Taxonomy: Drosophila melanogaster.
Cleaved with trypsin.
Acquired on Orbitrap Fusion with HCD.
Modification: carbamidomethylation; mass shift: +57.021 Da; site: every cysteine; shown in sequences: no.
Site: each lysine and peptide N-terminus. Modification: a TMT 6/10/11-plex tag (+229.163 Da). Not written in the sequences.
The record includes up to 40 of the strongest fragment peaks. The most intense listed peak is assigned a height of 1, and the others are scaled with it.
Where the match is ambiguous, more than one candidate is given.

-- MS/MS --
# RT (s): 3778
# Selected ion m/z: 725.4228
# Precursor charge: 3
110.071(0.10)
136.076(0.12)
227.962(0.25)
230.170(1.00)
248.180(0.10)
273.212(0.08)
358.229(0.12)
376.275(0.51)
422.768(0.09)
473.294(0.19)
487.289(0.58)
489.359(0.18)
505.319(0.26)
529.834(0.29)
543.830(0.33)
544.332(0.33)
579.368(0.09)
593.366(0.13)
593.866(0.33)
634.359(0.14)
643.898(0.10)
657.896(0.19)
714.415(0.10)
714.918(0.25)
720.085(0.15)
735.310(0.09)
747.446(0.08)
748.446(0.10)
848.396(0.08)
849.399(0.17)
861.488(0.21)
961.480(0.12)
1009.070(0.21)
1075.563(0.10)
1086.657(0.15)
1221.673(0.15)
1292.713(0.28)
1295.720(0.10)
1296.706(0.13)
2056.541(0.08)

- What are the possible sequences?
  QKEELVQNLEEK
Confidence: 99%

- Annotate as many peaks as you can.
    230.170 tag ion
  358.229 b1
  376.275 y1
  422.768 b3(2+)
  487.289 b4(2+)
  505.319 y2
  543.830 b5(2+)
  544.332 b5(2+) M+1
  593.366 b6(2+)
  634.359 y3
  714.415 b8(2+)
  747.446 y4
  861.488 y5
  1086.657 b5

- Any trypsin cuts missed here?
  Missed cleavage count: 1; located after K2.